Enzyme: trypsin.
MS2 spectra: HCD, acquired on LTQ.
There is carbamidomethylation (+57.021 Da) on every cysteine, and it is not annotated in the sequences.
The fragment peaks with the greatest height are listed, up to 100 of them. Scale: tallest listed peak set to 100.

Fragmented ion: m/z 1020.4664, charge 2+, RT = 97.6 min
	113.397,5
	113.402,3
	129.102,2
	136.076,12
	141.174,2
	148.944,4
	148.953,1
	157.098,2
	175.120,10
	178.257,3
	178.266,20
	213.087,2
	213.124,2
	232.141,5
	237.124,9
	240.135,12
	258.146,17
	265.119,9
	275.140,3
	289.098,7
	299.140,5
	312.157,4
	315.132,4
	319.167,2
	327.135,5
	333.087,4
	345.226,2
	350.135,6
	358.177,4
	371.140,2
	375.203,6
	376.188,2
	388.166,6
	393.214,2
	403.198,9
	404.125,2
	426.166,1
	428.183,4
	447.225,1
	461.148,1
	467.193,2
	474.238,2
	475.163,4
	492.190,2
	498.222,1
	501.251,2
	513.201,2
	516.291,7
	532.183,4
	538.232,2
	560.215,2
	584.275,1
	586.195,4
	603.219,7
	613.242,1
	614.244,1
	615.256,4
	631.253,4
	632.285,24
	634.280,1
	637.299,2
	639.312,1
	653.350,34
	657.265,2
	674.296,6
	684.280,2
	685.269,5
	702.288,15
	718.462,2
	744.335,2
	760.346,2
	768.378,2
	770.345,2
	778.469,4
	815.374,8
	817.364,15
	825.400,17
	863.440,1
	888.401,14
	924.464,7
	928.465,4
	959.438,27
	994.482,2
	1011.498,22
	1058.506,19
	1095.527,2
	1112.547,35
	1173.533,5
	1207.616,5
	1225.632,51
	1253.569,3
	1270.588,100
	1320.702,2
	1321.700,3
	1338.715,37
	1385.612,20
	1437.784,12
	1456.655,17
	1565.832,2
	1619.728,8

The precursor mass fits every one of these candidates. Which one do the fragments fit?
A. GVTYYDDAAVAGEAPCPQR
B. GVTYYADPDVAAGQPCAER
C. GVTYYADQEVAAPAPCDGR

Candidate B, GVTYYADPDVAAGQPCAER. Matched ions (b and y): 6 for A, 17 for B and 10 for C.

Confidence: 0.99
Matched peaks: 175.12 -> y1, 375.20 -> y3, 632.29 -> y5, 760.35 -> y6, 817.36 -> y7, 888.40 -> y8, 959.44 -> y9, 1058.51 -> y10, 1173.53 -> y11, 1270.59 -> y12, 1385.61 -> y13, 1456.66 -> y14, 1619.73 -> y15, 157.10 -> b2, 258.15 -> b3, 584.28 -> b5, 770.35 -> b7, 358.18 -> y3-NH3, 615.26 -> y5-NH3, 1253.57 -> y12-NH3, 240.14 -> b3-H2O, 403.20 -> b4-H2O, 637.30 -> b6-H2O, 129.10 -> a2, 213.09 -> internal DP, 237.12 -> internal TY-CO, 265.12 -> internal TY, 299.14 -> internal YY-CO, 312.16 -> internal PDV, 327.14 -> internal YY, 350.14 -> internal YAD, 428.18 -> internal TYY, 513.20 -> internal YYAD, 136.08 -> immonium Y